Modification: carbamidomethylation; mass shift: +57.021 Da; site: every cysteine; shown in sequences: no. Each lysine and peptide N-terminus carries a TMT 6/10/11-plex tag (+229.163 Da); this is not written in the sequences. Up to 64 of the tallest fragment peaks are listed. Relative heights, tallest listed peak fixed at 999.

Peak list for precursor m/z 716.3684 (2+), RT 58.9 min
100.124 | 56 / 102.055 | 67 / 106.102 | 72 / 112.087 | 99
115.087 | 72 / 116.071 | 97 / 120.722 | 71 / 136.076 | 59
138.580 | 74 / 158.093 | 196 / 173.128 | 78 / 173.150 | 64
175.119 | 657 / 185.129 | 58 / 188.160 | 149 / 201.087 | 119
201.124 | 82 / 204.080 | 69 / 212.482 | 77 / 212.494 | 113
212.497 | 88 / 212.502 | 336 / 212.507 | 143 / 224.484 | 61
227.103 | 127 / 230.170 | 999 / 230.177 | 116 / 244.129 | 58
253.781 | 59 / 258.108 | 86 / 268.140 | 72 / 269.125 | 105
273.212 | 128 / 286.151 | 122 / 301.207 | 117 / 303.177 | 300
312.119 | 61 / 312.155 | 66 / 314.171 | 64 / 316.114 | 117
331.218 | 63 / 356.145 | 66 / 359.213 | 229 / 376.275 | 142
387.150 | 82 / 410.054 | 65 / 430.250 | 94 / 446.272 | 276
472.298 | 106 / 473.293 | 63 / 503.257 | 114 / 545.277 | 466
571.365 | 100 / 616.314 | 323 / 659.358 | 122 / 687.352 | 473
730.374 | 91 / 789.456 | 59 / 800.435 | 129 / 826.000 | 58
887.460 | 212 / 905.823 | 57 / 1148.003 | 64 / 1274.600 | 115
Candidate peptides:
1. AEDAALEAEQR [99%]
Modifications: only the fixed ones | Formula: C56[13C]4H99N16[15N]O23 | Precursor mass error: +1.3 ppm | Share of listed intensity explained: 54% | Bonds covered: 9 of 10 | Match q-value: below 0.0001 | Precursor neutral mass: 1430.722 Da
Ions assigned: 230.170 (intact tag) | 175.119 (y1) | 687.352 (b5) | 545.277 (b3) | 616.314 (b4) | 303.177 (y2) | 887.460 (y8) | 158.093 (y1-NH3) | 800.435 (b6) | 273.212 (a1) | 659.358 (a5) | 286.151 (y2-NH3) | 301.207 (b1) | 316.114 (int. EDA) | 503.257 (y4) | 112.087 (imm R-NH3) | 430.250 (b2) | 258.108 (int. DAA) | 387.150 (int. EDAA) | 102.055 (imm E) | 314.171 (int. ALE)

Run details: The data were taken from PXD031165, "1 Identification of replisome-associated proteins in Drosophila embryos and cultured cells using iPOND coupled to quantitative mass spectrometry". Sample: Drosophila melanogaster. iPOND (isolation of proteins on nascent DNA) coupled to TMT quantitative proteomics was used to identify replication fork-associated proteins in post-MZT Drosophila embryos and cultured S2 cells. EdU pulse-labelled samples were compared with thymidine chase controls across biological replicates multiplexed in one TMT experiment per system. Digestion enzyme: trypsin. Method used for fragmentation: HCD.